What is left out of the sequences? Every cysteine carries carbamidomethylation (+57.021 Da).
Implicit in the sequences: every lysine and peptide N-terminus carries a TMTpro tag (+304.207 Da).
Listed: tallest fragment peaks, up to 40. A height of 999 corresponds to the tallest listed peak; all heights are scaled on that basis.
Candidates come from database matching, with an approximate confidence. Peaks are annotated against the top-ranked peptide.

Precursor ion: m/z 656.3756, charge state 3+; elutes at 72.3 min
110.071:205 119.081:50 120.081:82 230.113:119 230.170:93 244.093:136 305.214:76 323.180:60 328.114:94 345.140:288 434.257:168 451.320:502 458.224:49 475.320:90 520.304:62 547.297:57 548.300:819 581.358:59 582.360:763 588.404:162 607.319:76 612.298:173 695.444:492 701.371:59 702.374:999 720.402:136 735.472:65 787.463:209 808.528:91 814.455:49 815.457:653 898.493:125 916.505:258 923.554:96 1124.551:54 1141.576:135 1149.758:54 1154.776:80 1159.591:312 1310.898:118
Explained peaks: 451.320 = y1 | 582.360 = y2 | 695.444 = y3 | 808.528 = y4 | 923.554 = y5 | 434.257 = b1 | 548.300 = b2 | 702.374 = b4 | 815.457 = b5 | 916.505 = b6 | 1159.591 = b8 | 898.493 = b6-H2O | 1141.576 = b8-H2O | 520.304 = a2 | 787.463 = a5 | 230.113 = int TQ | 244.093 = int QD | 345.140 = int TQD | 458.224 = int LTQD | 612.298 = int PGLTQD | 305.214 = tag ion
First choice: ENPGLTQDIIMK
Conf.: 99%
Mods: only the fixed ones | Formula: C74[13C]14H149N17[15N]4O26S | Share of listed intensity explained: 80% | Bonds covered: 10 of 11 | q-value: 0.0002 | Protein: Programmed cell death protein 10 (Pdcd10, Q6NX65) | Location: 52-63 | Organism: Rattus norvegicus | Order taken from the database: P3-G4

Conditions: Organism(s): Rattus norvegicus. Conditions of this sample: material: hippocampus; time: young adult (8 weeks old at start); tmt mix: ethanol gavage and water gavage rats; fraction: 24. Cleaved with trypsin. Acquisition instrument: Q Exactive HF.